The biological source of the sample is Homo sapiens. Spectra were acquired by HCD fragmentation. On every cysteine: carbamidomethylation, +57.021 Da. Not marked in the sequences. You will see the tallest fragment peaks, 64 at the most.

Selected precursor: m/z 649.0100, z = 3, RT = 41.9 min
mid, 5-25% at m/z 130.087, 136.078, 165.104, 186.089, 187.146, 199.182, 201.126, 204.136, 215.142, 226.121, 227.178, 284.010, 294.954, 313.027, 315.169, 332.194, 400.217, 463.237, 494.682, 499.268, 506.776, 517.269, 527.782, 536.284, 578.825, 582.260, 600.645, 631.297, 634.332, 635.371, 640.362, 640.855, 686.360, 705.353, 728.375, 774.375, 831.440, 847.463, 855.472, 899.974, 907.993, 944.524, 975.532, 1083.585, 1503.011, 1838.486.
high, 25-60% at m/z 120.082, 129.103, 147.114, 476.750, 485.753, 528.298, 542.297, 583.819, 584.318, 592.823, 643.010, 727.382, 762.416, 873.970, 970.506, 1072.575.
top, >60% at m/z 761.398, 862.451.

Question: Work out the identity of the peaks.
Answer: 147.114 -> y1+ +K, 204.136 -> y2+ +G, 332.194 -> y3+ +Q, 463.237 -> y4+ +M, 761.398 -> y7+ +IGQ, 862.451 -> y8+ +T, 975.532 -> y9+ +L, 499.268 -> b5+, 727.382 -> b7+ +LD, 855.472 -> b8+ +K, 970.506 -> b9+ +D, 485.753 -> b9++, 1083.585 -> b10+ +L, 542.297 -> b10++, 592.823 -> b11++ +T, 899.974 -> b17++, 129.103 -> y1-H2O+, 130.087 -> y1-NH3+, 315.169 -> y3-NH3+, 631.297 -> y6-NH3+, 1072.575 -> y10-H2O+, 476.750 -> b9-H2O++, 583.819 -> b11-H2O++, 584.318 -> b11-NH3++, 640.362 -> b12-H2O++, 640.855 -> b12-NH3++, 643.010 -> precursor-H2O+++, 186.089 -> internal GQ, 187.146 -> internal LT-CO, 215.142 -> internal LT

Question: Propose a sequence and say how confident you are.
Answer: AGVDRLDKDLTIGQMQGK (fairly high)

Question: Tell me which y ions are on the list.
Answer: y1, y2, y3, y4, y7, y8 and y9.

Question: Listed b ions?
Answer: b5, b7, b8, b9, b10, b11 and b17.

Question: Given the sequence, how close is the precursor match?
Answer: By calculation the m/z is 649.0106, which means an error of -0.9 ppm.

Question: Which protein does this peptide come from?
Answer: Protein phosphatase methylesterase 1 (PPME1, Q9Y570), residues 321 to 338.